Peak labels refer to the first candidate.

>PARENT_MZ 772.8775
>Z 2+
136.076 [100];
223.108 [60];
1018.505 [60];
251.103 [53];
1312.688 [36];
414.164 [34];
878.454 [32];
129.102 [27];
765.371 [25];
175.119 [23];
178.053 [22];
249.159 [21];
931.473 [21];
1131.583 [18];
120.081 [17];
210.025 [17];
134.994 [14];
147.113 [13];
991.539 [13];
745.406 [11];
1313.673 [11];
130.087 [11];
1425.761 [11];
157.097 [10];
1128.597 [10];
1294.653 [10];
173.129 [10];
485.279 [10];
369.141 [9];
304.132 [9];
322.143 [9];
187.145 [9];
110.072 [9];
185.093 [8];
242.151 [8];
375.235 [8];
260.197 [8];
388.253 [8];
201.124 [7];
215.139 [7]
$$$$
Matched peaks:
ion	m/z
y1+	147.113
y2+	260.197
y3+	388.253
y6+	745.406
y8+	931.473
y9+	1018.505
y10+	1131.583
y11+	1294.653
b2+	251.103
b3+	414.164
y1-H2O+	129.102
y1-NH3+	130.087
a2+	223.108
internal-LS-CO	173.129
internal-LS	201.124
internal-IQ	242.151
Imm-Y	136.076
Match: SYYLSDADEIQIK
Confidence in the match: secure
Modifications: none; Precursor mass error: -0.1 ppm; Matched intensity: 58%; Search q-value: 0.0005; Protein's organism: Saccharomyces cerevisiae; Neutral mass: 1543.740 Da; Termini: one end was not made by the enzyme; Order taken from the database: S1-Y2, D6-A7, D8-I10

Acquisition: Species in the dataset: Chlamydomonas reinhardtii and Saccharomyces cerevisiae. Recorded for this sample: material: cell lysate; medium: full medium with 2% glucose; extract: GFP-Trap co-immunoprecipitation, on-bead tryptic digest. The proteins underwent trypsin digestion. Data acquired on Q Exactive HF. Fragment m/z values are singly charged equivalents where a charge could be assigned, and as recorded otherwise.